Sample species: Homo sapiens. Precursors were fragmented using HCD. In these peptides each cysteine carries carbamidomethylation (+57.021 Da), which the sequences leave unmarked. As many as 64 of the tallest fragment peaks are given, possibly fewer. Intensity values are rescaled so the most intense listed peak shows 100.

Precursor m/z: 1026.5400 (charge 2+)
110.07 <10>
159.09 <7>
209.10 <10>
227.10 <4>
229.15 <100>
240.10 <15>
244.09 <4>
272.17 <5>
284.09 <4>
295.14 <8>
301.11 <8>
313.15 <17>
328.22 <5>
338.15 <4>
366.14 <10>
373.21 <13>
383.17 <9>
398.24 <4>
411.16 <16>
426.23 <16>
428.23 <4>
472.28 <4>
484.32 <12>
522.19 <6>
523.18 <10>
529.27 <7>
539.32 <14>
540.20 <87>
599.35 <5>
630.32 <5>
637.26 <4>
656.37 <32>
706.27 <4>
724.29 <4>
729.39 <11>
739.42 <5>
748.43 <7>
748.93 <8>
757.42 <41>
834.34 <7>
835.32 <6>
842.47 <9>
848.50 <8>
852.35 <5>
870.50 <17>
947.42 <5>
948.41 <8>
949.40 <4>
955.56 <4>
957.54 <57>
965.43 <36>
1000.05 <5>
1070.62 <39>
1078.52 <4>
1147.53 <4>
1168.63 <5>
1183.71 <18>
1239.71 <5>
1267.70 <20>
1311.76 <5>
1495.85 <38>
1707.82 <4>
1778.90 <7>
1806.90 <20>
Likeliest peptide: QQGNEPSQILSLTGDRVPL
ID confidence: 99%
Molecular formula: C87H146N26O31; Precursor error: +0.3 ppm; Order not shown by the fragments: Q1-E5, P6-S7, P18-L19
Interpreted peaks:
110.07 <10> <?>
159.09 <7> <?>
209.10 <10> <?>
227.10 <4> <internal EP>
229.15 <100> <y2>
240.10 <15> <b2-NH3>
244.09 <4> <internal NE>
272.17 <5> <?>
284.09 <4> <?>
295.14 <8> <internal PSQ-H2O>
301.11 <8> <internal GNE>
313.15 <17> <internal PSQ>
328.22 <5> <y3>
338.15 <4> <?>
366.14 <10> <?>
373.21 <13> <?>
383.17 <9> <?>
398.24 <4> <?>
411.16 <16> <b4-NH3>
426.23 <16> <internal PSQI>
428.23 <4> <internal GDRV>
472.28 <4> <?>
484.32 <12> <y4>
522.19 <6> <?>
523.18 <10> <?>
529.27 <7> <?>
539.32 <14> <internal PSQIL>
540.20 <87> <b5-NH3>
599.35 <5> <y5>
630.32 <5> <?>
637.26 <4> <b6-NH3>
656.37 <32> <y6>
706.27 <4> <?>
724.29 <4> <b7-NH3>
729.39 <11> <?>
739.42 <5> <?>
748.43 <7> <y14++>
748.93 <8> <y14++ isotope>
757.42 <41> <y7>
834.34 <7> <?>
835.32 <6> <?>
842.47 <9> <?>
848.50 <8> <?>
852.35 <5> <b8-NH3>
870.50 <17> <y8>
947.42 <5> <?>
948.41 <8> <?>
949.40 <4> <?>
955.56 <4> <?>
957.54 <57> <y9>
965.43 <36> <b9-NH3>
1000.05 <5> <?>
1070.62 <39> <y10>
1078.52 <4> <b10-NH3>
1147.53 <4> <?>
1168.63 <5> <?>
1183.71 <18> <y11>
1239.71 <5> <?>
1267.70 <20> <?>
1311.76 <5> <y12>
1495.85 <38> <y14>
1707.82 <4> <b16-NH3>
1778.90 <7> <?>
1806.90 <20> <b17-NH3>